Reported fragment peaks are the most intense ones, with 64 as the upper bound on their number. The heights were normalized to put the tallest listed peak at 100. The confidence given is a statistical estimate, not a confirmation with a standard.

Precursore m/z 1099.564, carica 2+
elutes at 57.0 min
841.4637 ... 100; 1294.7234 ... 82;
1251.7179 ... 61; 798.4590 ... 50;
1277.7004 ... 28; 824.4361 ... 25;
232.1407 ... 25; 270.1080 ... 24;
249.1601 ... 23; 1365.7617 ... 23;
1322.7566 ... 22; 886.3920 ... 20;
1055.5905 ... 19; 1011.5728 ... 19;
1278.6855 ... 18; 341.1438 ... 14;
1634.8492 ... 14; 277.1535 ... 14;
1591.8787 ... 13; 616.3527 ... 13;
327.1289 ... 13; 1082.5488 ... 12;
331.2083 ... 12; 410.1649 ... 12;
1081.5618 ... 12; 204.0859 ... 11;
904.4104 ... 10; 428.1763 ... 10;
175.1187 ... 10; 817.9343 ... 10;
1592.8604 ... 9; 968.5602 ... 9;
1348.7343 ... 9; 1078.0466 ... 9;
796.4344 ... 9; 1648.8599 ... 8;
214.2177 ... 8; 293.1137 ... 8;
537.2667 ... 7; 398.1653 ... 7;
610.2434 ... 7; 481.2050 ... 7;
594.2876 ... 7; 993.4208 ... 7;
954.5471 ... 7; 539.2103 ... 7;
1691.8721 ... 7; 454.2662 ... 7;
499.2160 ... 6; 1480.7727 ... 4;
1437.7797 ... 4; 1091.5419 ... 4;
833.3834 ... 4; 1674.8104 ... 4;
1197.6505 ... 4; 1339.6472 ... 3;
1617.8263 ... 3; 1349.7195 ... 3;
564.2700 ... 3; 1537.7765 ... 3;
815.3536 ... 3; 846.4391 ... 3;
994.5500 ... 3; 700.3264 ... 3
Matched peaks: y1 +R (175.1187), y2 +G (232.1407), y3 +V (331.2083), y6 +GGK(carb) (616.3527), y8 +PQ (841.4637), y9 +L (954.5471), y10 +G (1011.5728), y12 +VS (1197.6505), y13 +P (1294.7234), y14 +A (1365.7617), y15 +D (1480.7727), y17 +PG (1634.8492), y17^2+ (817.9343), y18 +G (1691.8721), y18^2+ (846.4391), b2 +LY (277.1535), b5 +ETG (564.2700), b8 +PGD (833.3834), b9 +A (904.4104), y8-NH3 (824.4361), y10-NH3 (994.5500), y11-NH3 (1081.5618), y13-NH3 (1277.7004), y14-NH3 (1348.7343), y17-NH3 (1617.8263), b7-H2O (700.3264), b8-H2O (815.3536), b9-H2O (886.3920), b14-H2O (1339.6472), a2 (249.1601), int. PGD (270.1080), int. YE (293.1137), int. GPGD (327.1289), int. PGDA (341.1438), int. PVSGL (454.2662), int. PGDAPV (537.2667)
Shortlist:
1. LYETGPGDAPVSGLPQGGK(carb)VGR (probable, 90%)
Modifications: carbamylation on K19
Theoretical neutral mass: 2197.1127 Da
Bonds covered: 14 of 21
Protein match: RNA helicase (DPMN_135998, A0A9D4JDD9)
Residues: 355-376
Species: Dreissena polymorpha
Precursor neutral mass: 2197.113 Da

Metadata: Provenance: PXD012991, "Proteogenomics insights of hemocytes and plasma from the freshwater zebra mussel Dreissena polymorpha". The sample derives from Dreissena polymorpha. Protease for the digest: trypsin. The instrument in this experiment was Q Exactive.